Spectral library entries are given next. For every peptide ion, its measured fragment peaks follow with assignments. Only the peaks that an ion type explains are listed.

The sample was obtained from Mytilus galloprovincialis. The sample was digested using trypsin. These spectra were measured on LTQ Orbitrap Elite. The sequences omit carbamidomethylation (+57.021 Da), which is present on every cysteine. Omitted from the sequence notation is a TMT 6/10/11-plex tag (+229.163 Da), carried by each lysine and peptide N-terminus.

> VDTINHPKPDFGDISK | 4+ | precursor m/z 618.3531
110.069	73	imm. H
120.080	7	imm. F
230.170	43	intact tag
444.264	25	b2
455.317	16	internal PK
463.307	33	y2
545.312	50	b3
576.389	12	y3
630.400	9	a4
658.398	36	b4
667.396	18	internal PKPD
744.441	14	a5
748.439	11	y5
772.439	100	b5
895.501	20	y6
909.495	16	b6
1010.530	8	y7
1089.573	9	y8-H2O
1107.582	71	y8
How sure: secure

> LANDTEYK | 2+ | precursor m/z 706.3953
136.076	11	imm. Y
230.170	100	intact tag
315.259	22	a1
343.254	24	b1
376.275	32	y1
414.291	8	b2
528.334	8	b3
539.338	21	y2
643.360	37	b4
668.380	10	y3
744.407	6	b5
769.430	26	y4
845.452	9	a6
873.448	21	b6
998.498	13	y6
1036.511	8	b7
1069.537	19	y7
How sure: secure